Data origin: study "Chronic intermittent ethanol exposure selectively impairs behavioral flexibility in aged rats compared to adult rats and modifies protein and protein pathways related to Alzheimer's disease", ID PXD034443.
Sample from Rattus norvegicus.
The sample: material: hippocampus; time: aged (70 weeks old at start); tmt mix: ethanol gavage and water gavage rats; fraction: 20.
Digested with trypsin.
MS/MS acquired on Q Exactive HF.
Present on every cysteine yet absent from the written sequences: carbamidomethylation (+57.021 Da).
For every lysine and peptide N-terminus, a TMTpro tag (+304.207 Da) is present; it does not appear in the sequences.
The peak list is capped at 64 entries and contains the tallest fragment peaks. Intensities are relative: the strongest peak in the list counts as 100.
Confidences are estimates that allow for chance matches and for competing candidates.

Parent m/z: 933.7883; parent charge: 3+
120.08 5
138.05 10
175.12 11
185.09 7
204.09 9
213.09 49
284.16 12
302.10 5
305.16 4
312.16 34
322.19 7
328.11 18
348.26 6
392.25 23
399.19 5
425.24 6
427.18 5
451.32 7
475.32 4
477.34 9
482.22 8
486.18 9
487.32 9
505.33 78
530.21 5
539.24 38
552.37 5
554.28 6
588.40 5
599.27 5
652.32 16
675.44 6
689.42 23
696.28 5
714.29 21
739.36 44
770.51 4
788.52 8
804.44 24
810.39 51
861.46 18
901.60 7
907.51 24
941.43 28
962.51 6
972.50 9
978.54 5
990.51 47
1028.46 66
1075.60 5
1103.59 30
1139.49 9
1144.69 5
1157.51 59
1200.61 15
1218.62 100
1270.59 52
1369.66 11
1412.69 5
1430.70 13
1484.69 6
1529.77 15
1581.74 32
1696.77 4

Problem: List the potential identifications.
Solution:
  SLPSN(deam)GELDPDVLESMASLGCFR	0.99

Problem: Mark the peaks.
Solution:
  175.12 y1
  322.19 y2
  482.22 y3
  539.24 y4
  652.32 y5
  739.36 y6
  810.39 y7
  941.43 y8
  1028.46 y9
  1157.51 y10
  1270.59 y11
  1369.66 y12
  1484.69 y13
  1581.74 y14
  1696.77 y15
  392.25 b1
  505.33 b2
  689.42 b4
  804.44 b5
  861.46 b6
  990.51 b7
  1103.59 b8
  1218.62 b9
  1430.70 b11
  1529.77 b12
  305.16 y2-17
  1139.49 y10-18
  487.32 b2-18
  972.50 b7-18
  1200.61 b9-18
  1412.69 b11-18
  477.34 a2
  962.51 a7
  1075.60 a8
  185.09 internal-PS
  213.09 internal-DP
  302.10 internal-N(deam)GE
  312.16 internal-PDV
  328.11 internal-DPD
  425.24 internal-PDVL
  427.18 internal-DPDV
  486.18 internal-PSN(deam)GE
  554.28 internal-PDVLE
  599.27 internal-PSN(deam)GEL
  120.08 imm. F

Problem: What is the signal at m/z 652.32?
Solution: m/z 652.32 is due to y5, that is, the last 5 residues (LGCFR), charge 1+.

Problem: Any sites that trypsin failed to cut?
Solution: No site was missed.